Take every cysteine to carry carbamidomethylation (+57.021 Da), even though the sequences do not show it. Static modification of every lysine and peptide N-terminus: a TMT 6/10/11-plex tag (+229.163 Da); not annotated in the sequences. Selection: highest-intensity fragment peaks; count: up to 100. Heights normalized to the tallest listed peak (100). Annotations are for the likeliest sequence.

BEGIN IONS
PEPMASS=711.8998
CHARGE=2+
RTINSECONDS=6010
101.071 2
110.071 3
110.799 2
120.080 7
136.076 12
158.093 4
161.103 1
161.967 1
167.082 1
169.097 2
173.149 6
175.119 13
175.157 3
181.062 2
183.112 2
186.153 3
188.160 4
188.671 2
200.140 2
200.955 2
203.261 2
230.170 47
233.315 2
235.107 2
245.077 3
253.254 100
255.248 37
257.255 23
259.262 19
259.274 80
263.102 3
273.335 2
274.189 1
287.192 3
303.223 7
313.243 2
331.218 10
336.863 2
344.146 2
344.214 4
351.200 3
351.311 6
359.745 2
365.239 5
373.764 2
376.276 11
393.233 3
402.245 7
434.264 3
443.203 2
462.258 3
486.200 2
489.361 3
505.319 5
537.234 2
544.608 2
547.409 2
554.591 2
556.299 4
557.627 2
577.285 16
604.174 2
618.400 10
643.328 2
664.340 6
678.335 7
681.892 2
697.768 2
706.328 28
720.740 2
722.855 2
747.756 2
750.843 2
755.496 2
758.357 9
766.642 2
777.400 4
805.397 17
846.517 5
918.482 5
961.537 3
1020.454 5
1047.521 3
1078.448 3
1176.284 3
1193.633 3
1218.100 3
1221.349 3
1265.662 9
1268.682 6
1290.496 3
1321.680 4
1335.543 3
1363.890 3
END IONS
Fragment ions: y1 (376.28) | y2 (505.32) | y3 (618.40) | y5 (846.52) | y6 (961.54) | b1 (331.22) | b2 (462.26) | b3 (577.29) | b4 (706.33) | b5 (805.40) | b6 (918.48) | b7 (1047.52) | a1 (303.22) | a2 (434.26) | a4 (678.34) | a5 (777.40) | intact tag (230.17)
Sequence: TMDEVIEK
Certainty: secure, 99%
Alternative assignments: none
Calculated monoisotopic mass: 1421.7842 Da
Mass error: +0.6 ppm
Bond coverage: 7 of 7
Protein match: Omega-crystallin (MGAL_10B023521, A0A8B6GKQ4)
Position in protein: 407-414

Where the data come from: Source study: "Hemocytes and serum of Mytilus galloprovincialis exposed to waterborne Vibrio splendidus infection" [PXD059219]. Species sampled: Mytilus galloprovincialis. Experimental condition: run type: fraction series; material: hemocytes; tmt mix: 5 control and 5 Vibrio splendidus infected pools; fraction: high pH fraction 3. Enzyme used for proteolysis: trypsin. What were the spectra measured on? LTQ Orbitrap Elite.